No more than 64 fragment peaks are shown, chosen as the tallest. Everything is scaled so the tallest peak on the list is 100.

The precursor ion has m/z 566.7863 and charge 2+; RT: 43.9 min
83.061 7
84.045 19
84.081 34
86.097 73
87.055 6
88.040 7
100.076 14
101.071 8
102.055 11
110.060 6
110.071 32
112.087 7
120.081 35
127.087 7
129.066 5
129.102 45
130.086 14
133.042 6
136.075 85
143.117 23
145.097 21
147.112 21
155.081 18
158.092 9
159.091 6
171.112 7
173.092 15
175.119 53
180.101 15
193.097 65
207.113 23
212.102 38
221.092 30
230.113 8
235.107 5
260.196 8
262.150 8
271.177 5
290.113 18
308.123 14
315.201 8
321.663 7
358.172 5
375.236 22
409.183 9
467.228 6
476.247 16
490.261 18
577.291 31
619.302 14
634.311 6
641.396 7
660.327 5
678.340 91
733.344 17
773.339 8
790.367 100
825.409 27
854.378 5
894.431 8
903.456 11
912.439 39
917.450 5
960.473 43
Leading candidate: ATGLGNEDLSR
Estimated confidence: 99%
Mods: none
Error: +5.3 ppm
Matched intensity: 40%
Cleavages seen: 9 of 10
Protein: Endonuclease/exonuclease/phosphatase family domain-containing protein 1 (MEDL_10752, A0A8S3QG54)
Taxon: Mytilus edulis
Observed mass: 1131.558 Da
Order not shown by the fragments: A1-T2
Explained peaks: 84.05 (imm E-H2O); 86.10 (imm L/I); 87.06 (imm N); 88.04 (imm D); 102.06 (imm E); 112.09 (imm R-NH3); 145.10 (a2); 155.08 (b2-H2O); 158.09 (y1-NH3); 173.09 (b2); 175.12 (y1); 212.10 (b3-H2O); 230.11 (b3); 262.15 (y2); 358.17 (y6-H2O²⁺); 375.24 (y3); 490.26 (y4); 619.30 (y5); 733.34 (y6); 773.34 (y7-NH3); 790.37 (y7); 903.46 (y8); 960.47 (y9)

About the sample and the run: Material from Mytilus edulis was analysed. Recorded for this sample: material: digestive gland mitochondria; extract: phosphoprotein enrichment; treatment: hypoxia-reoxygenation (10 min anoxia, 15 min reoxygenation). Peptides were generated by digestion with trypsin. The instrument in this experiment was Q Exactive.